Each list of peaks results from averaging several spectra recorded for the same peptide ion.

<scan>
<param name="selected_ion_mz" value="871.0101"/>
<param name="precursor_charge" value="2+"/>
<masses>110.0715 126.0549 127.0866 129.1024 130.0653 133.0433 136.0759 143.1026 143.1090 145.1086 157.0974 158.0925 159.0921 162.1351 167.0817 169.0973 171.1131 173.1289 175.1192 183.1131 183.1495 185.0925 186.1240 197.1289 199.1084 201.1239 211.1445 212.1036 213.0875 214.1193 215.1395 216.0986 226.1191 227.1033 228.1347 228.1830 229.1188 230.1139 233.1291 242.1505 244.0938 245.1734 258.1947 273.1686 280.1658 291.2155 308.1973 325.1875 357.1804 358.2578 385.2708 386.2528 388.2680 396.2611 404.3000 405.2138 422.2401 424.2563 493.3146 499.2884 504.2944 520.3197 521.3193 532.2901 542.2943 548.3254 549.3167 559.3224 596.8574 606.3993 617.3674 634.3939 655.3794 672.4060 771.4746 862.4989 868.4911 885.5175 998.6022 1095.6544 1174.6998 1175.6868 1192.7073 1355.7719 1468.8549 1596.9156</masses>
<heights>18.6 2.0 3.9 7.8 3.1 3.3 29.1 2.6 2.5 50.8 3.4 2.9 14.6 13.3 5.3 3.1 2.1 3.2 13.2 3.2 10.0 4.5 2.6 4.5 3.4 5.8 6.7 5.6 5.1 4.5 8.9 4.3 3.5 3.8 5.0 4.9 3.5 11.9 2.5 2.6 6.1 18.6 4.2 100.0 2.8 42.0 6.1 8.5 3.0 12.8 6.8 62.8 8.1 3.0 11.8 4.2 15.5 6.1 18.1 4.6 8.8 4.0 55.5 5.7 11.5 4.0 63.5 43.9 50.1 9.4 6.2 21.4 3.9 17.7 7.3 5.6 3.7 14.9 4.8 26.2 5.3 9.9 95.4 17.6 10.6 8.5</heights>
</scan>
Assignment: (itraq4)-QIYPPINVLPSLSR
Est. probability: 0.99
Modified residues: an iTRAQ 4-plex tag on the N-terminus
Chemical formula: C78[13C]3H133N20[15N]O21
Theoretical neutral mass: 1740.0056 Da
Share of listed intensity explained: 75%
Order taken from the database: P10-S13
Peaks accounted for: 175.1192 y1, 559.3224 y5, 672.4060 y6, 771.4746 y7, 885.5175 y8, 998.6022 y9, 1095.6544 y10, 548.3254 y10^2+, 1192.7073 y11, 596.8574 y11^2+, 1355.7719 y12, 1468.8549 y13, 273.1686 b1, 386.2528 b2, 549.3167 b3, 158.0925 y1-NH3, 542.2943 y5-NH3, 655.3794 y6-NH3, 868.4911 y8-NH3, 1174.6998 y11-H2O, 1175.6868 y11-NH3, 532.2901 b3-NH3, 245.1734 a1, 358.2578 a2, 521.3193 a3, 862.4989 p-NH3^2+, 157.0974 int. PS-CO, 167.0817 int. PS-H2O, 173.1289 int. SL-CO, 183.1131 int. SL-H2O, 183.1495 int. PI-CO, 185.0925 int. PS, 186.1240 int. NV-CO, 201.1239 int. SL, 211.1445 int. PI, 214.1193 int. NV, 228.1347 int. IN, 308.1973 int. PPI, 325.1875 int. PIN, 422.2401 int. PPIN, 424.2563 int. PINV, 634.3939 int. PPINVL, 136.0759 immonium Y, 145.1086 intact tag

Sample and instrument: The sample was obtained from Plasmodium falciparum. Fragmentation = HCD.